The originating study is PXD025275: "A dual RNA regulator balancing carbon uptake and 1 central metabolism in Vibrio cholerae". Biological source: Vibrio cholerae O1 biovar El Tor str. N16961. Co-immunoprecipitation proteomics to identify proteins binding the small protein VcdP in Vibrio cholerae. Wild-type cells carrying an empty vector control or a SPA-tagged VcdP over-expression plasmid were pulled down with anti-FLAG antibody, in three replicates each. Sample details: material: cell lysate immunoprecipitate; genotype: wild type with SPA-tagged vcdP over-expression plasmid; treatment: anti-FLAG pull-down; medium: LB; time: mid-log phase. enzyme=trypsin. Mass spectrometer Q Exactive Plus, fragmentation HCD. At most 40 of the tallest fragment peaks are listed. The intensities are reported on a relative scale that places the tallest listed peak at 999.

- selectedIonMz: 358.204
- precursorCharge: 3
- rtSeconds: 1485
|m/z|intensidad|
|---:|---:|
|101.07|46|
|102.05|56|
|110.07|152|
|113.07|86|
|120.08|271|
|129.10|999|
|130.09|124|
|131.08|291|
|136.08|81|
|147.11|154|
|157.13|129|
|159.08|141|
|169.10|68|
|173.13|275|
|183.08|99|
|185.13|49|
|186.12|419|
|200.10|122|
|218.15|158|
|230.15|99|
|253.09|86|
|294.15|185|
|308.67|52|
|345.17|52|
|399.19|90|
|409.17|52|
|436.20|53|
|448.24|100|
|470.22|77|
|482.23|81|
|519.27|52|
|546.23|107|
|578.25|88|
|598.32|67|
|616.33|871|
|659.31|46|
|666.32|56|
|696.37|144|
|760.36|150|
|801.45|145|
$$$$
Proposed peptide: ASLGKPATEAK
Reliability: 0.99
PTMs: none
Formula: C46H81N13O16
Monoisotopic mass: 1071.5924 Da
Explained intensity: 52%
Bond coverage: 6 of 10
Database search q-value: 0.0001
Peaks accounted for: {"y1-18": 129.10, "y6": 616.33, "a2": 131.08, "y2": 218.15, "y1": 147.11, "y8": 801.45, "b2": 159.08, "y1-17": 130.09, "y4": 448.24, "internal PATE": 399.19, "internal PATEA": 470.22, "y6-18": 598.32, "immonium E": 102.05, "y6^2+": 308.67}